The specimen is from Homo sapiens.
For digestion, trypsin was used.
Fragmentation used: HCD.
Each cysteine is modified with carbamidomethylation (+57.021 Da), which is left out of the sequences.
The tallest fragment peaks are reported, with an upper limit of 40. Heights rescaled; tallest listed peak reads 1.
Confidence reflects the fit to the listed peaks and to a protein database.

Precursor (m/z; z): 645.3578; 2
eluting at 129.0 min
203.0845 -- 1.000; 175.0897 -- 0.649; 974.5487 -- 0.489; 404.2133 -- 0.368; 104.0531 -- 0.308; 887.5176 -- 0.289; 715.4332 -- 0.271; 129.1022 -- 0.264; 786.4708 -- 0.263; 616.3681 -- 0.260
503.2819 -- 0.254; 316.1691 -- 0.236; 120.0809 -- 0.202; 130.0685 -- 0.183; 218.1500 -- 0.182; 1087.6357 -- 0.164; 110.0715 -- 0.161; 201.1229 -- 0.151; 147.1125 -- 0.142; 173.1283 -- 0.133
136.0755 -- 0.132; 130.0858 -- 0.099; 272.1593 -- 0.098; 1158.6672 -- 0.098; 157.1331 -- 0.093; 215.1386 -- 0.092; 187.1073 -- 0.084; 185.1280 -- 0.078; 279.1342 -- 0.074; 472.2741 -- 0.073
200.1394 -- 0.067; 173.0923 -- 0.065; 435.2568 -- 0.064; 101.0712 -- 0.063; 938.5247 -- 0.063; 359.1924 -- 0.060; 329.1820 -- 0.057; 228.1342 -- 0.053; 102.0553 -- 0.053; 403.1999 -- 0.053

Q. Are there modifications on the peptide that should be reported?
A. No modifications to list.

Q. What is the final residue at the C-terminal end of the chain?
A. K = lysine.

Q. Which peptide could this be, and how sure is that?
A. MALSTAVLVGEAK
Assignment confidence: 99%
Runners-up: nothing close

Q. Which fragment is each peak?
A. 147.1125 is y1, 218.1500 is y2, 404.2133 is y4, 503.2819 is y5, 616.3681 is y6, 715.4332 is y7, 786.4708 is y8, 887.5176 is y9, 974.5487 is y10, 1087.6357 is y11, 1158.6672 is y12, 203.0845 is b2, 316.1691 is b3, 403.1999 is b4, 129.1022 is y1-H2O, 130.0858 is y1-NH3, 200.1394 is y2-H2O, 201.1229 is y2-NH3, 329.1820 is y3-H2O, 435.2568 is y9-H2O²⁺, 175.0897 is a2, 157.1331 is internal AL-CO, 173.0923 is internal TA, 185.1280 is internal AL, 272.1593 is internal ALS, 359.1924 is internal STAV, 102.0553 is immonium E, 104.0531 is immonium M

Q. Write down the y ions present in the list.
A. y1, y2, y4, y5, y6, y7, y8, y9, y10, y11 and y12.